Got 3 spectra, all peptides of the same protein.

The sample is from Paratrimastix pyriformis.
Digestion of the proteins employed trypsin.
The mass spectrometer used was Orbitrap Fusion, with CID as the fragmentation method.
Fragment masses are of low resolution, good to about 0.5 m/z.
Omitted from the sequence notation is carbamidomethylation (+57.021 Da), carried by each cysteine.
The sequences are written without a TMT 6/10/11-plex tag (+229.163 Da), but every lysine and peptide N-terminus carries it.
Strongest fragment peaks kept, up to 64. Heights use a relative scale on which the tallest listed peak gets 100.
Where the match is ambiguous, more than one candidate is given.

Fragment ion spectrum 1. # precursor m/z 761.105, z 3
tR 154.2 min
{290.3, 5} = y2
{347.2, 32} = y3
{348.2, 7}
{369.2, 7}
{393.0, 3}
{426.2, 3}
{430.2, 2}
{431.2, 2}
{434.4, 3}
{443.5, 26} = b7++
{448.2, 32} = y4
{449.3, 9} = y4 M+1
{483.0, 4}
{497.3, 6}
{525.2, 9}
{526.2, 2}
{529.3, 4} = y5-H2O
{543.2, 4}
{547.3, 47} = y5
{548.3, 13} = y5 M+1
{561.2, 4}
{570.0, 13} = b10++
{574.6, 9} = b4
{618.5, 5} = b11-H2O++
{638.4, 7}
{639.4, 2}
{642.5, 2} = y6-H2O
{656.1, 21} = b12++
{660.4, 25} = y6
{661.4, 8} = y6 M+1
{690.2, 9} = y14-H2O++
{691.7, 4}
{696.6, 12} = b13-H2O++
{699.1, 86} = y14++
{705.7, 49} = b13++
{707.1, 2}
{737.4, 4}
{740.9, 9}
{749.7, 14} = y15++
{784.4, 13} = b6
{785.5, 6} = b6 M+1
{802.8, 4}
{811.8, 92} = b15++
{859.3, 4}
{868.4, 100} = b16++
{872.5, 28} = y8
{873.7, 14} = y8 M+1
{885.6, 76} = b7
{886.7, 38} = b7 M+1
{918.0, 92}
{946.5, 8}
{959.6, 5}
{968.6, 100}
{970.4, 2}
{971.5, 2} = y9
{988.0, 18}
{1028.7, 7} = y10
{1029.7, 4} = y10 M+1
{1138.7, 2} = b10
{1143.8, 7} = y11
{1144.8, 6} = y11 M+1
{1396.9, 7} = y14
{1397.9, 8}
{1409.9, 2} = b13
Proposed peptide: VTSGPLTPGVDGVIVLVTGDR
Probability correct: 0.99

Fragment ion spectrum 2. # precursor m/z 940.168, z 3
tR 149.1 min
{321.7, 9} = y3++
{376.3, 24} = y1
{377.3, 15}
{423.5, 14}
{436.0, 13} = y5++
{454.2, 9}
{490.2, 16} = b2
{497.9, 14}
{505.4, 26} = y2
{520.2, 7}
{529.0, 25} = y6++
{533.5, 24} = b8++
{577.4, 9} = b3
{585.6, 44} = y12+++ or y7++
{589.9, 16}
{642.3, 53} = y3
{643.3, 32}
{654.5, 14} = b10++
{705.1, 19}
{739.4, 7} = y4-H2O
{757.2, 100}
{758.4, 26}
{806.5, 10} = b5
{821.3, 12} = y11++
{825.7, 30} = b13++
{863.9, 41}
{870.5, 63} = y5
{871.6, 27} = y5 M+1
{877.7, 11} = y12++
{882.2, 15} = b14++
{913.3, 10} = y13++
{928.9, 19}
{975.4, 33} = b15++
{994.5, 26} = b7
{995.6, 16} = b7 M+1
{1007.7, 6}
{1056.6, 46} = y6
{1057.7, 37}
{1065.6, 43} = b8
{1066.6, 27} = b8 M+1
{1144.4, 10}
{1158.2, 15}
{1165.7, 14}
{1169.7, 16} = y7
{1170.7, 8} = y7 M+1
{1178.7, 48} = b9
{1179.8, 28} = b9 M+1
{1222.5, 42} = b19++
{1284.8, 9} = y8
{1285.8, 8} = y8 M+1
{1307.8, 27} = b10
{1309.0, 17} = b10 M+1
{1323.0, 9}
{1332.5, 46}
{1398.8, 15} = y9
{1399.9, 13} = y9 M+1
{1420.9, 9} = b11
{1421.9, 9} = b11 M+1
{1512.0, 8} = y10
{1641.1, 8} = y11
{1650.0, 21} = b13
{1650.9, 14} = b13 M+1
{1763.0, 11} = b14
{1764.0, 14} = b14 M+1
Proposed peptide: FLSQTGMAIELNDLWIDHEK
Probability correct: 0.99

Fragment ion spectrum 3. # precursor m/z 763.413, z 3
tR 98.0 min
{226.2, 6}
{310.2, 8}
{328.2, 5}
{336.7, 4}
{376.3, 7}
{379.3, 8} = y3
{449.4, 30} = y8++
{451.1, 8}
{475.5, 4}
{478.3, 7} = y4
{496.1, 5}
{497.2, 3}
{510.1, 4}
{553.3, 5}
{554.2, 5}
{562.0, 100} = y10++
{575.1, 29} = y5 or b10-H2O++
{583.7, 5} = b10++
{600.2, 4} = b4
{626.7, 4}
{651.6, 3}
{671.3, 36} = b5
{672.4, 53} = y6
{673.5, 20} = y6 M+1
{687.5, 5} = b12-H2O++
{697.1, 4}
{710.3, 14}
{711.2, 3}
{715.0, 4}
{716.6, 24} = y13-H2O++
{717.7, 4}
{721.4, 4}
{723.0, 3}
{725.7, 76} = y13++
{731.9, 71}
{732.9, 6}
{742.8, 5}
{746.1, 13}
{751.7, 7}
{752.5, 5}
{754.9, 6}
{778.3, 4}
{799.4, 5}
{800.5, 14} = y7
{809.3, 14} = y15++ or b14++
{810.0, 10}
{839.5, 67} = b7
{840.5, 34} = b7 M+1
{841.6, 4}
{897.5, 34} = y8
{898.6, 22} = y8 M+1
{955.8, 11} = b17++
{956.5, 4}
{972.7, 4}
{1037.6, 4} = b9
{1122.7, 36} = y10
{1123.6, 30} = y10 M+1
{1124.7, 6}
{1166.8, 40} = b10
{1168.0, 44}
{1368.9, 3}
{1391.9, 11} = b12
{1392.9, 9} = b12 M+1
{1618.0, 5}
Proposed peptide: AVEAAPAPTEPQPQPPVGFR
Probability correct: 0.99

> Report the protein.
RING-type domain-containing protein (PAPYR_6404, A0ABQ8UFE7).

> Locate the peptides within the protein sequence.
VTSGPLTPGVDGVIVLVTGDR (131-151), AVEAAPAPTEPQPQPPVGFR (182-201), FLSQTGMAIELNDLWIDHEK (715-734).

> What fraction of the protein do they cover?
7% of the protein: 61 of 848 residues.